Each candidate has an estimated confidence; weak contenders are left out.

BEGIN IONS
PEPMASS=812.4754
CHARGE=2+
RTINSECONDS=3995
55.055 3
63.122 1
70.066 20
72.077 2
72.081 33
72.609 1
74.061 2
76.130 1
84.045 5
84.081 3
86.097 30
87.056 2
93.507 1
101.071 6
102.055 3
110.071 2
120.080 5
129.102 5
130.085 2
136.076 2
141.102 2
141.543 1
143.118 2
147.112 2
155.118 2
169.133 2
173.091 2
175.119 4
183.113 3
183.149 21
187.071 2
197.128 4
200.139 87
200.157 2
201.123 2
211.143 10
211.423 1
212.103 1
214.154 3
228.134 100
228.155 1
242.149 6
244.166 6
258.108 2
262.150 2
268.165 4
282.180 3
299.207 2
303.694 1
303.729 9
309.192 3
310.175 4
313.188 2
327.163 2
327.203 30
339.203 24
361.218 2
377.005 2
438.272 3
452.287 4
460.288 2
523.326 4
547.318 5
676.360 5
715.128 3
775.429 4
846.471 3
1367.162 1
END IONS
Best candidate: NIVPIQIAVESVVSR
Confidence: confident, 99%
Formula: C72H126N20O22
Calculated mass: 1622.9356 Da
Precursor error: +0.4 ppm
Bonds covered: 10 of 14
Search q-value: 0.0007
Species: Fructobacillus tropaeoli
Observed mass: 1622.936 Da
Residues the ladder does not order: N1-I2, P4-I7
Peaks accounted for:
ion	m/z
Imm-P	70.07
Imm-V	72.08
Imm-E-H2O	84.05
Imm-L/I	86.10
a1+	87.06
Imm-Q	101.07
Imm-E	102.06
VP-CO internal	169.13
y1+	175.12
PI-CO internal	183.15
VP internal	197.13
a2+	200.14
PI internal	211.14
IQ-CO internal	214.15
b2+	228.13
IQ internal	242.15
y2+	262.15
a3+	299.21
b3-H2O+	309.19
b3-NH3+	310.18
QIA internal	313.19
b3+	327.20
PIQ internal	339.20
y3+	361.22
VPIQ internal	438.27
PIQI internal	452.29
y4+	460.29
PIQIA internal	523.33
y5+	547.32
y6+	676.36
y7+	775.43
y8+	846.47

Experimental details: The sample comes from Fructobacillus tropaeoli. Conditions of this sample: strain: CRL 2034; material: cell-free extract; medium: MRSf; time: 24 h growth; extract: size-exclusion chromatography selenium peak fraction, trypsin digest. Protease for the digest: trypsin. How were the spectra acquired? On Q Exactive HF, using HCD.